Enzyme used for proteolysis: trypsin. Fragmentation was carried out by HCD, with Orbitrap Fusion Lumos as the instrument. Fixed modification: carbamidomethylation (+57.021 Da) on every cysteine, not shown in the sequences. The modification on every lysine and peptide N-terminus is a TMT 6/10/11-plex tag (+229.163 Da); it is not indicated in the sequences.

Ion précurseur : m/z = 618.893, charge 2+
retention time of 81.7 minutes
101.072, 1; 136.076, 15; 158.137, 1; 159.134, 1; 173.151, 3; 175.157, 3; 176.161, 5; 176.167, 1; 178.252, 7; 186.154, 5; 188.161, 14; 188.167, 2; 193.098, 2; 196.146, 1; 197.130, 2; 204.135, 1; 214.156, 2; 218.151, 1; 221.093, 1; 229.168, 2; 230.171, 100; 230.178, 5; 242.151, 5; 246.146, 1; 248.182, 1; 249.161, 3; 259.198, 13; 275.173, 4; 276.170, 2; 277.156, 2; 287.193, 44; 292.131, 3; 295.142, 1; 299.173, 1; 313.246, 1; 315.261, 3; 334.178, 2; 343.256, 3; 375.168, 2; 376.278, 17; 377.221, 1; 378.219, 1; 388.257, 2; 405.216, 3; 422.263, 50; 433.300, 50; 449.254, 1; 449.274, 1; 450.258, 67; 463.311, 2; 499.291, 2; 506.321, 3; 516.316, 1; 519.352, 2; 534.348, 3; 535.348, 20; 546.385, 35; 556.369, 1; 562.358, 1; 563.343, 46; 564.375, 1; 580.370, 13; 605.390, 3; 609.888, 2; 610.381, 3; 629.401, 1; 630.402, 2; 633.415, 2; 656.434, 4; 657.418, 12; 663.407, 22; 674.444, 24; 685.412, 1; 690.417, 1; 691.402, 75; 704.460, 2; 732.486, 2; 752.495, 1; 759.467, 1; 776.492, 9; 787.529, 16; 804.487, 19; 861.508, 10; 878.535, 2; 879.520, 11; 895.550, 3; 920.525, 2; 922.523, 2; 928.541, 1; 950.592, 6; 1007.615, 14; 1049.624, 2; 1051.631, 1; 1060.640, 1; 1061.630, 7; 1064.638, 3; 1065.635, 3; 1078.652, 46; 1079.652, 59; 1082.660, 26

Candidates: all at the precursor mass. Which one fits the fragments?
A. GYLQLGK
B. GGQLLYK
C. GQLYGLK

Which one? A, GYLQLGK. Matched fragment ions of the b and y series: 12 for A, 4 for B and 6 for C.

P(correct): 99%
Annotation: 101.07 Imm-Q; 136.08 Imm-Y; 214.16 int(LQ-CO); 230.17 cleaved tag; 242.15 int(LQ); 249.16 int(YL-CO); 259.20 a1; 277.16 int(YL); 287.19 b1; 299.17 int(QLG); 376.28 y1; 405.22 int(YLQ); 422.26 a2; 433.30 y2; 450.26 b2; 535.35 a3; 546.39 y3; 563.34 b3; 609.89 precursor-H2O++; 610.38 precursor-NH3++; 656.43 y4-H2O; 657.42 y4-NH3; 663.41 a4; 674.44 y4; 691.40 b4; 776.49 a5; 787.53 y5; 804.49 b5; 861.51 b6; 950.59 y6